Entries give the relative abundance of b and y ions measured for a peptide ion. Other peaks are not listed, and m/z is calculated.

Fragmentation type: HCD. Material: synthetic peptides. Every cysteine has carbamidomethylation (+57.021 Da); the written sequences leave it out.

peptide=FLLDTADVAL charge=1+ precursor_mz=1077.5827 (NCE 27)
203.139|3 y2
261.160|49 b2
302.207|2 y3
374.244|20 b3
417.234|2 y4
489.271|44 b4
589.319|4 y6
590.318|26 b5
661.356|30 b6
776.383|100 b7
817.430|3 y8
875.451|50 b8
946.488|24 b9

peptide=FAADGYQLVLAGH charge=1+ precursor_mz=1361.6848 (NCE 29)
156.077|20 y1
213.098|26 y2
284.135|32 y3
397.219|61 y4
405.177|9 b4
496.288|64 y5
609.372|44 y6
625.262|25 b6
737.430|18 y7
753.320|57 b7
866.404|100 b8
900.494|6 y8
957.515|45 y9
965.473|88 b9
1072.542|10 y10
1078.557|38 b10
1143.579|16 y11
1149.594|33 b11
1206.615|17 b12

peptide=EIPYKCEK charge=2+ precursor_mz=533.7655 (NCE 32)
147.113|5 y1
243.134|8 b2
412.702|100 y6^2
436.186|7 y3
469.244|3 y7^2
564.281|9 y4
727.344|10 y5
824.397|59 y6

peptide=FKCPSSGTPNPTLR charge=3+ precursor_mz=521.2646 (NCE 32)
175.119|8 y1
243.655|12 y4^2
276.171|9 b2
288.203|3 y2
300.677|1 y5^2
349.203|37 y6^2
382.673|1 b7^2
389.251|6 y3
399.727|1 y7^2
433.197|3 b8^2
436.201|11 b3
486.303|100 y4
515.270|3 y10^2
563.796|1 y11^2
600.346|25 y5
620.286|2 b5
643.812|1 y12^2
697.399|69 y6
707.318|1 b6
764.340|7 b7
798.447|1 y7
855.468|2 y8
865.387|13 b8
942.500|2 y9
1029.532|2 y10
1076.483|1 b10

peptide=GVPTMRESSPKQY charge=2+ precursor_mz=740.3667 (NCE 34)
157.097|16 b2
182.081|33 y1
310.140|31 y2
486.238|11 b5
535.287|26 y4
563.271|35 y9^2
642.339|14 b6
649.830|100 b12^2
662.322|36 y11^2
858.414|10 b8
945.446|61 b9
1170.594|91 b11
1323.636|54 y11

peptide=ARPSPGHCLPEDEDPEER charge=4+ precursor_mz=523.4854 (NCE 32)
175.119|16 y1
228.146|6 b2
265.632|58 y4^2
304.162|23 y2
323.146|5 y5^2
352.185|6 b7^2
412.230|4 b4
432.201|45 b8^2
433.204|25 y3
488.743|55 b9^2
530.257|100 y4
537.269|5 b10^2
558.228|2 y9^2
566.305|4 b6
601.790|20 b11^2
614.770|1 y10^2
645.284|16 y5
659.304|35 b12^2
703.363|10 b7
723.825|9 b13^2
774.326|3 y6
781.339|7 b14^2
863.394|6 b8
889.353|7 y7
976.478|20 b9

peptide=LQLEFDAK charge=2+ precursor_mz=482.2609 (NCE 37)
147.113|29 y1
218.150|100 y2
242.150|51 b2
333.177|37 y3
355.234|3 b3
480.245|48 y4
484.277|1 b4
609.288|28 y5
722.372|47 y6
850.430|5 y7

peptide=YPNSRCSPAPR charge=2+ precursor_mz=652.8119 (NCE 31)
175.119|49 y1
261.123|16 b2
272.172|42 y2
440.262|19 y4
465.732|24 y8^2
527.294|22 y5
571.280|19 y10^2
687.324|22 y6
1033.452|100 b9
1130.505|21 b10

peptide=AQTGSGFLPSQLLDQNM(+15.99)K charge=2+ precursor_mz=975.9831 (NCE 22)
147.113|2 y1
200.103|9 b2
294.148|4 y2
301.151|5 b3
358.172|2 b4
408.191|9 y3
445.204|6 b5
502.226|4 b6
536.250|11 y4
595.298|2 y10^2
649.294|15 b7
651.277|21 y5
651.840|2 y11^2
753.885|1 y13^2
762.378|54 b8
764.361|14 y6
797.401|2 y14^2
825.911|8 y15^2
859.431|2 b9
876.435|29 y16^2
877.445|21 y7
940.465|2 y17^2
946.463|2 b10
1005.503|3 y8
1074.521|3 b11
1092.535|3 y9
1187.605|5 b12
1189.588|100 y10
1300.690|6 b13
1302.672|19 y11
1415.717|3 b14
1449.741|4 y12
1506.762|6 y13
1543.775|2 b15
1593.794|2 y14
1650.816|2 y15
1657.818|1 b16
1751.863|2 y16
1804.853|1 b17

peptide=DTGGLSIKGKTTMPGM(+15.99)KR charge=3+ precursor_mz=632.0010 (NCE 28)
175.119|40 y1
217.082|41 b2
302.665|35 y5^2
331.125|24 b4
368.186|9 y6^2
444.209|10 b5
529.796|7 b11^2
561.792|9 y10^2
580.320|6 b12^2
604.324|100 y5
625.839|12 y11^2
645.840|9 b13^2
682.381|10 y12^2
725.897|35 y13^2
735.364|13 y6
782.439|6 y14^2
810.950|11 y15^2
836.412|11 y7
839.461|64 y16^2
937.459|7 y8
957.536|7 b10